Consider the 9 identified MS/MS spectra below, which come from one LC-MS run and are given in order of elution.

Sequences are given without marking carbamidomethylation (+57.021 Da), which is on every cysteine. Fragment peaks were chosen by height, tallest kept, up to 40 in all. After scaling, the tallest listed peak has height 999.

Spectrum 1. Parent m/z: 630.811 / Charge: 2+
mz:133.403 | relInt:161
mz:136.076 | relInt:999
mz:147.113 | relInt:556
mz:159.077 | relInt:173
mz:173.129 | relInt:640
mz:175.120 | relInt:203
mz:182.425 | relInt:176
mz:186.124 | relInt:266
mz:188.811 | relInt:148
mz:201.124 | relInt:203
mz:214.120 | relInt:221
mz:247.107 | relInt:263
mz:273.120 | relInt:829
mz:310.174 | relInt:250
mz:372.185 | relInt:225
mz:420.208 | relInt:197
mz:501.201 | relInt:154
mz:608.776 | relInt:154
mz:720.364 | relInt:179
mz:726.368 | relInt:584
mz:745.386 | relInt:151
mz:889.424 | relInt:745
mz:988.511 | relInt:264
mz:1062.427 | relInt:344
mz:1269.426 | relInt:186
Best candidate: TGNVYSSEIYK (confidence 0.99)
Modified residues: none
Cleavages seen: 6 of 10
Matched peaks:
imm. Y 136.076
y1 147.113
b2 159.077
int. NV-CO 186.124
int. NV 214.120
b3 273.120
y2 310.174
b4 372.185
y6 726.368
y7 889.424
y8 988.511

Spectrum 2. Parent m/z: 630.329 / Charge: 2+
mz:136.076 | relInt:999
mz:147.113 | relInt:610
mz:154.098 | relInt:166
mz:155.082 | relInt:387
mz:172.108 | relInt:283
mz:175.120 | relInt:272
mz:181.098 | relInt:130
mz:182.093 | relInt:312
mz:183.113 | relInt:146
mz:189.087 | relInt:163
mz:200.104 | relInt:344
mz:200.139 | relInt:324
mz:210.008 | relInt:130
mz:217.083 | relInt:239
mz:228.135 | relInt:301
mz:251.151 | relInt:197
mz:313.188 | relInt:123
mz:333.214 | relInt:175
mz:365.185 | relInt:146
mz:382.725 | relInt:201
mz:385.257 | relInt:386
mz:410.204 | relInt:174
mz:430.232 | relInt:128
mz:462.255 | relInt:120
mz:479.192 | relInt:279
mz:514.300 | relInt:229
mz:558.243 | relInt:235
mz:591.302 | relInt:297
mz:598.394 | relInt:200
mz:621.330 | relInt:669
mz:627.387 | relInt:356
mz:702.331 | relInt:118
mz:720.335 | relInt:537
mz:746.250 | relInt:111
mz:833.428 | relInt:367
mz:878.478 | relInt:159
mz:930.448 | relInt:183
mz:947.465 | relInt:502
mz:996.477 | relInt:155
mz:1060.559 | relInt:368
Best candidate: QALNLEEESVK (confidence 0.99)
Modified residues: none
Cleavages seen: 8 of 10
Matched peaks:
y1 147.113
a2 172.108
b2-H2O 182.093
int. ES-CO 189.087
b2 200.104
int. LN-CO 200.139
int. ES 217.083
int. LN 228.135
b3 313.188
y3 333.214
b4-NH3 410.204
y4 462.255
y5 591.302
prec-H2O^2+ 621.330
y6-H2O 702.331
y6 720.335
y7 833.428
y8-NH3 930.448
y8 947.465
b9-H2O 996.477
y9 1060.559

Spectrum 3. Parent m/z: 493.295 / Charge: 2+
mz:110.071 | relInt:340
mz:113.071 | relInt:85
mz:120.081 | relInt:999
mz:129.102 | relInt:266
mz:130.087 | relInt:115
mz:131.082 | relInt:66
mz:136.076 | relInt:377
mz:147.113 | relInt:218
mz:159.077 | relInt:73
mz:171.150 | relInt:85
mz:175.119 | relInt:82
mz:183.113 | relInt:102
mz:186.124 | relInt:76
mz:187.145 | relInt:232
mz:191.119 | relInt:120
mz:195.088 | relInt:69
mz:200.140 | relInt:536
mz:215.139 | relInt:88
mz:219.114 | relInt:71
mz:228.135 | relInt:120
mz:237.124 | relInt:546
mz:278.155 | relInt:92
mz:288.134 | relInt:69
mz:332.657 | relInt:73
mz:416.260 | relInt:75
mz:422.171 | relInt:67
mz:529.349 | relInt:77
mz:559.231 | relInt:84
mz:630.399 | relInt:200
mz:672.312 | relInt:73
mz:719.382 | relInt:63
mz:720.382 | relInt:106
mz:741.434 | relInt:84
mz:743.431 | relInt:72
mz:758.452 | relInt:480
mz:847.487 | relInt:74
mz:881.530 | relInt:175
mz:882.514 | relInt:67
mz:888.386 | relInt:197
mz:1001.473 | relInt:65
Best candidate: NIQTLLQR (confidence 0.99)
Modified residues: none
Cleavages seen: 5 of 7
Matched peaks:
y1 175.119
a2 200.140
b2 228.135
y3 416.260
y4 529.349
y5 630.399
y6-NH3 741.434
y6 758.452
Another precursor seems to contribute: GTFATLSELHCDK/3 at m/z 493.57, with y1 147.113, b2 159.077, y3 422.171, y4 559.231, y5 672.312, y7 888.386, y8 1001.473

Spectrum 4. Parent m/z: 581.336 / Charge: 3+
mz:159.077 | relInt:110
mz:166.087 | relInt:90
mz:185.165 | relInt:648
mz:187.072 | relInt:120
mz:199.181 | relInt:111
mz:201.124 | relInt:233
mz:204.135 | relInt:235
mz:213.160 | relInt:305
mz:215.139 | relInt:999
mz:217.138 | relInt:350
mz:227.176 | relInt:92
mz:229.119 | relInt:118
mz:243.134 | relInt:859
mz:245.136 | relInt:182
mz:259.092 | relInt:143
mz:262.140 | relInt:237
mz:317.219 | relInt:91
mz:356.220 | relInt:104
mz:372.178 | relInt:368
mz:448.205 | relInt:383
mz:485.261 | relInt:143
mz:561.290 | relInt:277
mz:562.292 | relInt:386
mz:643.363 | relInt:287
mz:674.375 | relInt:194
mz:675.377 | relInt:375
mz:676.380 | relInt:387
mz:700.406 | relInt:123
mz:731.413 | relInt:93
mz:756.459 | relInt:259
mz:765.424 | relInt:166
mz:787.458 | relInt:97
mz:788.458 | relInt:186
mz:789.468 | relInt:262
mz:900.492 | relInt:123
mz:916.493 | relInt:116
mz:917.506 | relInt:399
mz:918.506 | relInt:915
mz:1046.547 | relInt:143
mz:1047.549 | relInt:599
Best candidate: VIMITGDQKPTAVAIGK (confidence 0.90)
Modified residues: none
Cleavages seen: 5 of 16
Matched peaks:
a2 185.165
y2 204.135
b2 213.160
y3 317.219
b9-NH3^2+ 485.261
y13^2+ 643.363
y8 756.459
y15^2+ 765.424
Another precursor seems to contribute: IEEIIIGEDK/2 at m/z 579.82, with b2 243.134, y2 262.140, b3 372.178, y4 448.205, y5 561.290, y6 674.375, y7 787.458

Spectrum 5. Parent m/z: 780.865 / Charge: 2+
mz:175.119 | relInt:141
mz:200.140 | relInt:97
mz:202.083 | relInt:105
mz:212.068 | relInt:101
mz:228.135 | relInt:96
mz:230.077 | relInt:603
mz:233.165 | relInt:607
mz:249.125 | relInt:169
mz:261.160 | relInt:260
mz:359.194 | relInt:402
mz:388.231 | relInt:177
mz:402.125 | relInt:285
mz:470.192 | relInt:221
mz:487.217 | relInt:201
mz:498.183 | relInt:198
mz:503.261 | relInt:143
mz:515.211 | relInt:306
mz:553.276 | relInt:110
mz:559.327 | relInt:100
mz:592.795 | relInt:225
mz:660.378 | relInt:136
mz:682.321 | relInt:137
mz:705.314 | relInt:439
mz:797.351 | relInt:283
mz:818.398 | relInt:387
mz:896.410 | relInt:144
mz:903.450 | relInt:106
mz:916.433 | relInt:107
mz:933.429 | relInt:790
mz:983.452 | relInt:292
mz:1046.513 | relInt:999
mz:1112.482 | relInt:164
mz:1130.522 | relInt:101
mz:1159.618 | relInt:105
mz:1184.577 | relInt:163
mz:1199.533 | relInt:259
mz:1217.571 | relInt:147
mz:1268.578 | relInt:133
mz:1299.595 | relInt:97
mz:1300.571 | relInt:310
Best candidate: GDDNIIDISDDNVR (confidence 0.99)
Modified residues: none
Cleavages seen: 8 of 13
Matched peaks:
y1 175.119
int. NI-CO 200.140
int. DN-CO 202.083
int. NI 228.135
int. DN 230.077
y3 388.231
b4 402.125
a5 487.217
b5-NH3 498.183
y4 503.261
b5 515.211
y6 705.314
y7 818.398
y8 933.429
y9 1046.513

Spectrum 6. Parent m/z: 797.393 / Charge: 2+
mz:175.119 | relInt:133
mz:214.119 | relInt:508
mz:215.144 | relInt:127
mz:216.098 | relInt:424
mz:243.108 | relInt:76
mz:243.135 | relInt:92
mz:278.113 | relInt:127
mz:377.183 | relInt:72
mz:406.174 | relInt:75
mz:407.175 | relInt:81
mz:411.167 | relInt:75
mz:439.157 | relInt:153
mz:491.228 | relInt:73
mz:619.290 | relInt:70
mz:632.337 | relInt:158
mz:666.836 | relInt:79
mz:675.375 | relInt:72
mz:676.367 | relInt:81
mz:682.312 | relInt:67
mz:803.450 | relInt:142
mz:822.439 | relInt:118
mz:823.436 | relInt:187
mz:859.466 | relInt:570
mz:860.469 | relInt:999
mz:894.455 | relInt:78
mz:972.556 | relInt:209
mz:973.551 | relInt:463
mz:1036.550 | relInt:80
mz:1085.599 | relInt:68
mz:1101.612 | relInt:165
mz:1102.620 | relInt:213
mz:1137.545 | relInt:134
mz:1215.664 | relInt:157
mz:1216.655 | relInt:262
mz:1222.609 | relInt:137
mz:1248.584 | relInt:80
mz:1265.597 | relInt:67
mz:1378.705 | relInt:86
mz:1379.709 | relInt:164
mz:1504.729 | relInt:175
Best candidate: TNIQNEYNDLLEK (confidence 0.90)
Modified residues: none
Cleavages seen: 4 of 12
Matched peaks:
b2 216.098
b6-H2O 682.312
y7 894.455
y9 1137.545
y10-NH3 1248.584
y10 1265.597
y11 1378.705
Another precursor seems to contribute: VNYNQIGGLSEQIR/2 at m/z 795.92, with y1 175.119, b2 214.119, b3 377.183, b4 491.228, y5 632.337, y8 859.466, y9 972.556

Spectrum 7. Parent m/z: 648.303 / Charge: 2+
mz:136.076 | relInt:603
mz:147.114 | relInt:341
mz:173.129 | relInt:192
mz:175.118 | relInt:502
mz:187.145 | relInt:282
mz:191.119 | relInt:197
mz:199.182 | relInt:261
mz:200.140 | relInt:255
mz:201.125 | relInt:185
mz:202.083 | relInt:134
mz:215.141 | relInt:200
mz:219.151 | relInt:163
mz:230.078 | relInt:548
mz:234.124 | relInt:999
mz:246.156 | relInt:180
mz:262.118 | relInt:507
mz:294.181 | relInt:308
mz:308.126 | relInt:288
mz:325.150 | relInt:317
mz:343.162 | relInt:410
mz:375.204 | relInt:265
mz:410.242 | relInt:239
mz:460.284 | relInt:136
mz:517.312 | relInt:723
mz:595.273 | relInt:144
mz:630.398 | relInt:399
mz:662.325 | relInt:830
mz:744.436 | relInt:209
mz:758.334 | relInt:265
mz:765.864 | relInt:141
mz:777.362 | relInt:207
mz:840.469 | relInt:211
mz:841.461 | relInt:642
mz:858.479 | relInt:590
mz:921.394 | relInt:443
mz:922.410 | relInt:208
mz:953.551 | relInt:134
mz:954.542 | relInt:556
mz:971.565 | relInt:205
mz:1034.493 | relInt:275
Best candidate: NFIYYADDFK (confidence 0.99)
Modified residues: none
Cleavages seen: 6 of 9
Matched peaks:
imm. Y 136.076
y1 147.114
a2 234.124
b2 262.118
y2 294.181
b3 375.204
y5 595.273
y6 758.334
y7 921.394
y8 1034.493

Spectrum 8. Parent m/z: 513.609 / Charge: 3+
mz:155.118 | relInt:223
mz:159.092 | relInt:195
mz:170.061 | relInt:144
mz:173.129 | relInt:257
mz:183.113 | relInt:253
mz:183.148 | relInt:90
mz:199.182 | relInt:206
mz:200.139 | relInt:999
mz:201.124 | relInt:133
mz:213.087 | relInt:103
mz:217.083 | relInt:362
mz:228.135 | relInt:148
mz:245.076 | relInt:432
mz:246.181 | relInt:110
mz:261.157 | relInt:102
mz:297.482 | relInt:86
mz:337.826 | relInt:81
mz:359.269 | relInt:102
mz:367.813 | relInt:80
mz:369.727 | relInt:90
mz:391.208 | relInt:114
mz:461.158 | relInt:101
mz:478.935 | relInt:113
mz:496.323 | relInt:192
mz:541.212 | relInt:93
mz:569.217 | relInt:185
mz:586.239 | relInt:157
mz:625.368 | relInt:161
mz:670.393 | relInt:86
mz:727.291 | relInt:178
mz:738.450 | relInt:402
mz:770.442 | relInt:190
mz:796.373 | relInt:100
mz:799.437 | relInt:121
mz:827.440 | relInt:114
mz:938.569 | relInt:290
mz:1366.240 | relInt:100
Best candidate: NIDEESILEHLVK (confidence 0.99)
Modified residues: none
Cleavages seen: 7 of 12
Matched peaks:
a2 200.139
b2 228.135
y2 246.181
y3 359.269
y6^2+ 369.727
y4 496.323
y5 625.368
y6 738.450
y8 938.569

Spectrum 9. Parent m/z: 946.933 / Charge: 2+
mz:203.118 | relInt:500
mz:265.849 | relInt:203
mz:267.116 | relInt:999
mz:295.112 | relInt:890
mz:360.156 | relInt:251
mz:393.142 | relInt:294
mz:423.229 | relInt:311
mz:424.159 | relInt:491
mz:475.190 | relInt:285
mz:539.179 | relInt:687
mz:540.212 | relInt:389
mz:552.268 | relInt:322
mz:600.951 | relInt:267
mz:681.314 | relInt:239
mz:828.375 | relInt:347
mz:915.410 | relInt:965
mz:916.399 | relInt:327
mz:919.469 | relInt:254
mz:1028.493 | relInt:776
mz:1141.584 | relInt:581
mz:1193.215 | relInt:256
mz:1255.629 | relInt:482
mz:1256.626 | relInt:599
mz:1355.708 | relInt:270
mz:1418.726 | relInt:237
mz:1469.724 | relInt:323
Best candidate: M[+15.9949]FEDVNILSFEEFEK (confidence 0.99)
Modified residues: oxidation on M1
Cleavages seen: 11 of 14
Matched peaks:
a2 267.116
b2 295.112
b3-CH4SO 360.156
y3 423.229
b3 424.159
b4 539.179
y4 552.268
y5 681.314
y6 828.375
y7 915.410
y8 1028.493
y9 1141.584
y10 1255.629
y10 M+1 1256.626
y12 1469.724

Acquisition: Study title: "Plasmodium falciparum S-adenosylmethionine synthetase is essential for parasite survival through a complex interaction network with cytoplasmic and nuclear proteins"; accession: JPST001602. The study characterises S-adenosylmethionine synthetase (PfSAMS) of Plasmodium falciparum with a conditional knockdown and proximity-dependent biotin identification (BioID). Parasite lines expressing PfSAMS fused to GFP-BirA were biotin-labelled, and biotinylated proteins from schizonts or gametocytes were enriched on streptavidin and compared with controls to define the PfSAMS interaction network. Experimental condition: organism: Plasmodium falciparum; strain: NF54; extract: streptavidin pull-down of biotinylated proteins; method: nanoLC-MS/MS Orbitrap Exploris 480 DDA positive mode. For digestion, trypsin was used. Note that fragmentation was by HCD.